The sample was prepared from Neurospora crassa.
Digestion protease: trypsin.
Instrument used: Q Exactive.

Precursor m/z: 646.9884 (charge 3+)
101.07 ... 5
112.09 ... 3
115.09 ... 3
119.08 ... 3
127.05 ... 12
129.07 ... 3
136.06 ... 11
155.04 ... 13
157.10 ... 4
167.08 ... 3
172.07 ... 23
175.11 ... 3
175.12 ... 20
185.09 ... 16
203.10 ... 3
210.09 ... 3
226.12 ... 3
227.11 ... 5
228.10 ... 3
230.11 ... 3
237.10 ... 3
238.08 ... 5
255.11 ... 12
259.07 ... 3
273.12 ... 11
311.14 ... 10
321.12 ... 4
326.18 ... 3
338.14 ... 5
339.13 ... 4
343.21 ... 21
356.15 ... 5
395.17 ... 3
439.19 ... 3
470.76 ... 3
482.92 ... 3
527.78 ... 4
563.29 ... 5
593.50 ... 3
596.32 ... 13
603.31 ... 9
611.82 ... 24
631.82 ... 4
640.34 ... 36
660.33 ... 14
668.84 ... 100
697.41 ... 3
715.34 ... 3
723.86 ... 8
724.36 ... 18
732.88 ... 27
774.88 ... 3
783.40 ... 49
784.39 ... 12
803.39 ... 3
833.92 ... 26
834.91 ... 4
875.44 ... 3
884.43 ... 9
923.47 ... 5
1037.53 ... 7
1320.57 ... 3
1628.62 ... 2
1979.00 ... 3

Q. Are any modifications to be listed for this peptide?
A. Modifications to report: none.

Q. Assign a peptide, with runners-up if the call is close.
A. GNTTTQGGPANNNVNRPAR - 99%

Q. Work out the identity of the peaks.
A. 175.12 (y1); 343.21 (y3); 470.76 (y8^2); 527.78 (y9^2); 563.29 (y10^2); 611.82 (y11^2); 640.34 (y12^2); 668.84 (y13^2); 732.88 (y14^2); 783.40 (y15^2); 833.92 (y16^2); 172.07 (b2); 273.12 (b3); 326.18 (y3-NH3); 596.32 (y5-NH3); 923.47 (y8-NH3); 1037.53 (y9-NH3); 603.31 (y11-NH3^2); 631.82 (y12-NH3^2); 660.33 (y13-NH3^2); 724.36 (y14-NH3^2); 774.88 (y15-NH3^2); 875.44 (y17-H2O^2); 155.04 (b2-NH3); 255.11 (b3-H2O); 356.15 (b4-H2O); 175.11 (int TT-CO); 185.09 (int TT-H2O); 203.10 (int TT); 230.11 (int TQ); 101.07 (immonium Q); 112.09 (immonium R-NH3)

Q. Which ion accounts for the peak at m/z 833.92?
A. The signal at m/z 833.92 is annotated y16^2: the last 16 residues (TTQGGPANNNVNRPAR), charge 2+.